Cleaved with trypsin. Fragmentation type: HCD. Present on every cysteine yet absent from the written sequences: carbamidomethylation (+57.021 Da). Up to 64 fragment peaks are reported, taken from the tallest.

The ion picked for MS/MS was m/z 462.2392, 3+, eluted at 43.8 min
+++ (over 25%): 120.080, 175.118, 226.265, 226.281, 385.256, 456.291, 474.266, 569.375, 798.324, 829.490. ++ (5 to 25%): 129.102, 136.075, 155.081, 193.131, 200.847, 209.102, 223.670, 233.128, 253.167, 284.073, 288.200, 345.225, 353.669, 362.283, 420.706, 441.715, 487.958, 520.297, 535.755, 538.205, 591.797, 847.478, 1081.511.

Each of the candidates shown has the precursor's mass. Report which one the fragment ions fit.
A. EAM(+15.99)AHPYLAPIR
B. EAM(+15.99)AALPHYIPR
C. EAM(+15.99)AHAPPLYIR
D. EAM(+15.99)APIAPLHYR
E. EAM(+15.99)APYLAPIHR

A, that is, EAM(+15.99)AHPYLAPIR. Count the b and y ions that match: 7 for A, 3 for B, 3 for C, 1 for D and 1 for E.

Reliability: 99%
Ions assigned: y3 385.256; y4 456.291; y7 829.490; b7-H2O 798.324; y1 175.118; y5 569.375; y3^2 193.131; Y immonium 136.075; b5-H2O 538.205; y2 288.200; int AH 209.102